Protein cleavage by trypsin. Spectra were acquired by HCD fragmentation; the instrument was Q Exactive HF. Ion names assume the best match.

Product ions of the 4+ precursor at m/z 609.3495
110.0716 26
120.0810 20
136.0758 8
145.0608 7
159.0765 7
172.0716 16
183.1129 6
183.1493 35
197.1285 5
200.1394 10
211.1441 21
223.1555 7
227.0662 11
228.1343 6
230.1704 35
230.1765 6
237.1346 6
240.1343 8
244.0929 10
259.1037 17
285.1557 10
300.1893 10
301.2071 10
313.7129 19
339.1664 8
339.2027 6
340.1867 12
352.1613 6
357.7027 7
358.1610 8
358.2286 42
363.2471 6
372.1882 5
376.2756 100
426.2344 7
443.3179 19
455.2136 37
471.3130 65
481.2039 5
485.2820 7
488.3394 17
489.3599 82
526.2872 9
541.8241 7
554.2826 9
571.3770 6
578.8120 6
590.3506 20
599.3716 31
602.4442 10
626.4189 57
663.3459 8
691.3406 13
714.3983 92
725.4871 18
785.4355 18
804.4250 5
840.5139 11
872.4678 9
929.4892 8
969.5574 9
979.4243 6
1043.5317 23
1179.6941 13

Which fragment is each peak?
- y1 +K[TMT6plex], 376.2756
- y2 +I, 489.3599
- y3 +H, 626.4189
- y3++, 313.7129
- y4 +V, 725.4871
- y4++, 363.2471
- y5 +D, 840.5139
- y6 +E, 969.5574
- y6++, 485.2820
- y7++ +L, 541.8241
- y8 +P, 1179.6941
- y8++, 590.3506
- b1 +[TMT6plex]-A, 301.2071
- b2 +G, 358.2286
- b3 +L, 471.3130
- b4 +Q, 599.3716
- b5 +D, 714.3983
- b6 +A, 785.4355
- b7 +S, 872.4678
- b8 +G, 929.4892
- b9 +N, 1043.5317
- a3, 443.3179
- a4, 571.3770
- int(SG), 145.0608
- int(AS), 159.0765
- int(GN), 172.0716
- int(PL-CO), 183.1493
- int(VP), 197.1285
- int(NL-CO), 200.1394
- int(PL), 211.1441
- int(NL), 228.1343
- int(VH), 237.1346
- int(QD), 244.0929
- int(SGN), 259.1037
- int(GNL), 285.1557
- int(PLE), 340.1867
- int(DVH), 352.1613
- int(LED), 358.1610
- int(SGNL), 372.1882
- int(PLED), 455.2136
- int(EDVH), 481.2039
- int(PLEDV), 554.2826
- int(PLEDVH), 691.3406
- immonium H, 110.0716
- whole tag, 230.1704

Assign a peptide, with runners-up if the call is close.
[TMT6plex]-AGLQDASGNLVPLEDVHIK[TMT6plex]
Confidence: very high

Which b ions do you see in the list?
b1, b2, b3, b4, b5, b6, b7, b8 and b9.

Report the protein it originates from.
Protein mono-ADP-ribosyltransferase PARP4 (PARP4, Q9UKK3), residues 611 to 629.